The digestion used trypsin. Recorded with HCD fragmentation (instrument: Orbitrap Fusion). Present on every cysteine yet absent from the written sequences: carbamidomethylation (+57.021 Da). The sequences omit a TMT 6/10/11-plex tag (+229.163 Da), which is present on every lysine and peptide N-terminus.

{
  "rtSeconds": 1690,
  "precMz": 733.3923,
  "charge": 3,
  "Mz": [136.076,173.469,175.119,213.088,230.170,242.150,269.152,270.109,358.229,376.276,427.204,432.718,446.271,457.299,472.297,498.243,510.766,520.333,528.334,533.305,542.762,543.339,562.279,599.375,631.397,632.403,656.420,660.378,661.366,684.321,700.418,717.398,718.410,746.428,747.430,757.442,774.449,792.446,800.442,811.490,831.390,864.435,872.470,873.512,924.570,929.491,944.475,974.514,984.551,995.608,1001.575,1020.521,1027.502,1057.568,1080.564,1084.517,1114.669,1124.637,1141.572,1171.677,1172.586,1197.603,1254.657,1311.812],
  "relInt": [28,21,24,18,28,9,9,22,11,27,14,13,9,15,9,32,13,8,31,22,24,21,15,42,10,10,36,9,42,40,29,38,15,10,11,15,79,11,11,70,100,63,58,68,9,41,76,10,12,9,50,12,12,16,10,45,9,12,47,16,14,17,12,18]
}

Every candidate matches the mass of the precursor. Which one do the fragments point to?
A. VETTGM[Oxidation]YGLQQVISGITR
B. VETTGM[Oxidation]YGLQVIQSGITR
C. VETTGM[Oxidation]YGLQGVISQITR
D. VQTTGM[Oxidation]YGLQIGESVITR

Selected: B, VETTGM[Oxidation]YGLQVIQSGITR.

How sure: high, 99%
What each peak is: 774.449 [y7]; 873.512 [y8]; 864.435 [b6]; 1001.575 [y9]; 1084.517 [b8]; 661.366 [y6]; 717.398 [b5]; 136.076 [Y immonium]; 230.170 [tag ion]; 175.119 [y1]; 533.305 [y5]; 1197.603 [b9]; 1171.677 [y11]; 1027.502 [b7]; 984.551 [y9-NH3]; 1020.521 [b8-CH4SO]; 1114.669 [y10]; 660.378 [b4]; 446.271 [y4]